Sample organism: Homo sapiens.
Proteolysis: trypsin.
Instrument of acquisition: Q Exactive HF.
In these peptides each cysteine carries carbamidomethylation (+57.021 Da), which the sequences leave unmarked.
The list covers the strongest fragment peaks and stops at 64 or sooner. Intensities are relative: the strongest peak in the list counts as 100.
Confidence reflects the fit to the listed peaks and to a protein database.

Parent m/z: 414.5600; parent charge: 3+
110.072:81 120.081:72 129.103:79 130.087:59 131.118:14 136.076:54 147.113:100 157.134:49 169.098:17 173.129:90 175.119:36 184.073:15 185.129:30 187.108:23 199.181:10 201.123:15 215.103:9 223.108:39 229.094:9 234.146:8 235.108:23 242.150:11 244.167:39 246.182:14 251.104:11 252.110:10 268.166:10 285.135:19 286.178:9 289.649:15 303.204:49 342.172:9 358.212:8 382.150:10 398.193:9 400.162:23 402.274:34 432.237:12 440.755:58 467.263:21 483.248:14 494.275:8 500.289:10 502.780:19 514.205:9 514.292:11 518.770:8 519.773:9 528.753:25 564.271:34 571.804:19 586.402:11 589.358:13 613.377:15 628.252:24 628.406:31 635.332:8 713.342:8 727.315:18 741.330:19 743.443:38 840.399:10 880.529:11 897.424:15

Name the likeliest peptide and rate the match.
VDFHNNLVGVK
Confidence in the match: 0.99

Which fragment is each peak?
147.11 -> y1, 246.18 -> y2, 303.20 -> y3, 402.27 -> y4, 743.44 -> y7, 440.76 -> y8++, 514.29 -> y9++, 571.80 -> y10++, 215.10 -> b2, 727.32 -> b6, 840.40 -> b7, 129.10 -> y1-H2O, 130.09 -> y1-NH3, 286.18 -> y3-NH3, 187.11 -> a2, 400.16 -> internal DFH, 514.21 -> internal DFHN, 110.07 -> immonium H, 120.08 -> immonium F

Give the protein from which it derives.
Protein Wnt-9a (WNT9A, O14904), residues 195 to 205.